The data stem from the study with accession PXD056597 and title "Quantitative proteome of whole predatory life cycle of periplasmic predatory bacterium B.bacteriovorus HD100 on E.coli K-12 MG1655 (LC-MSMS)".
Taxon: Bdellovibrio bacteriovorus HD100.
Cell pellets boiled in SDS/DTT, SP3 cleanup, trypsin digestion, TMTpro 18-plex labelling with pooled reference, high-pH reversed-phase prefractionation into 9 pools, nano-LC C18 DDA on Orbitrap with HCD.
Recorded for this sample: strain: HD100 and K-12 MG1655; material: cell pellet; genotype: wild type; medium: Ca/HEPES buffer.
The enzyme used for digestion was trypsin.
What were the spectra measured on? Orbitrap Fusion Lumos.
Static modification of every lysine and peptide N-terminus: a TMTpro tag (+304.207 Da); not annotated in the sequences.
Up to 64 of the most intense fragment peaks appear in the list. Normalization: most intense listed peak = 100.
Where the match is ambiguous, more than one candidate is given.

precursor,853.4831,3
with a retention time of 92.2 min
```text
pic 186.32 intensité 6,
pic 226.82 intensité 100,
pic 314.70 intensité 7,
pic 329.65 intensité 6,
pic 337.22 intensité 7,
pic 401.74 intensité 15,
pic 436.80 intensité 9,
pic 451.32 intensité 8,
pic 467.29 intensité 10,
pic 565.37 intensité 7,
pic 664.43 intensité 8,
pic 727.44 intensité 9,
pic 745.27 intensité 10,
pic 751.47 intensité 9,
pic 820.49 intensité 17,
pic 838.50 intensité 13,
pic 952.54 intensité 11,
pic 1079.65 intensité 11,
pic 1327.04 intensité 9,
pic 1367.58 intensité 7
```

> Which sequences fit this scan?
FIVSSIQLIADDPQFEK
Certainty: 0.99
Other possibilities: none found

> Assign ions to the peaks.
451.32 [y1] | 565.37 [b2] | 664.43 [b3] | 727.44 [y3] | 751.47 [b4] | 820.49 [b5-18] | 838.50 [b5] | 952.54 [y5] | 1079.65 [b7]

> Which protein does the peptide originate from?
Putative phosphodiesterase/alkaline phosphatase D (phoD, Q6MK96), residues 230 to 246.

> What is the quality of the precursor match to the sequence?
Calc. m/z 853.4836, error -0.6 ppm.